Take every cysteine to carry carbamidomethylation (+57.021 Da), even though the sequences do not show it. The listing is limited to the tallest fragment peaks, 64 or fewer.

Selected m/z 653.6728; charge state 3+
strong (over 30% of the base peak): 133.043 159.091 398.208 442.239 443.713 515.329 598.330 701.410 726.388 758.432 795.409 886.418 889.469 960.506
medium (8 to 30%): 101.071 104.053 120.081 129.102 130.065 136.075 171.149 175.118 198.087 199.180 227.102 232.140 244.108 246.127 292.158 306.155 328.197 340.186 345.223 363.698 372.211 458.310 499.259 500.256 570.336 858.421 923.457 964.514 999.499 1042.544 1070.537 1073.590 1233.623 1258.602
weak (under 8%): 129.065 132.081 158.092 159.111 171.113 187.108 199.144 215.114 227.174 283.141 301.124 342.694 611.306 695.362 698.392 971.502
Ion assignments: y(1) 175.118 | y(2) 232.140 | y(3) 345.223 | y(4) 458.310 | y(5) 515.329 | y(6) 701.410 | y(7) 758.432 | y(8) 889.469 | y(9) 960.506 | y(10) 1073.590 | y(11) 1233.623 | b(4) 442.239 | b(5) 499.259 | b(6) 598.330 | b(7) 726.388 | b(7)++ 363.698 | b(8) 886.418 | b(8)++ 443.713 | b(9) 999.499 | b(9)++ 500.256 | b(10) 1070.537 | b(12) 1258.602 | y(1)-NH3 158.092 | y(2)-NH3 215.114 | y(3)-NH3 328.197 | y(6)-NH3++ 342.694 | a(6) 570.336 | a(7) 698.392 | a(8) 858.421 | a(9) 971.502 | a(10) 1042.544 | int. LG 171.113 | int. LL-CO 199.180 | int. LL 227.174 | int. GW 244.108 | immonium Q 101.071 | immonium M 104.053 | immonium C(cam) 133.043 | immonium W 159.091
Proposed sequence: RLGN[+0.9840]GVQCLAMGWGLLGR
Confidence: fairly high
Chemical formula: C84H139N27O23S2
Precursor mass error: -0.7 ppm
Share of listed intensity explained: 75%
Cleavages seen: 14 of 17
Source protein: Neutrophil elastase (ELANE, P08246)
Protein's organism: Homo sapiens
Order not fixed by the main ion series: R1-N4

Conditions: The study's record names Mycobacterium tuberculosis and Homo sapiens. Sample conditions: extract: FASP tryptic digest. Protease for the digest: trypsin. For these measurements the instrument was Q Exactive and fragmentation was done by HCD.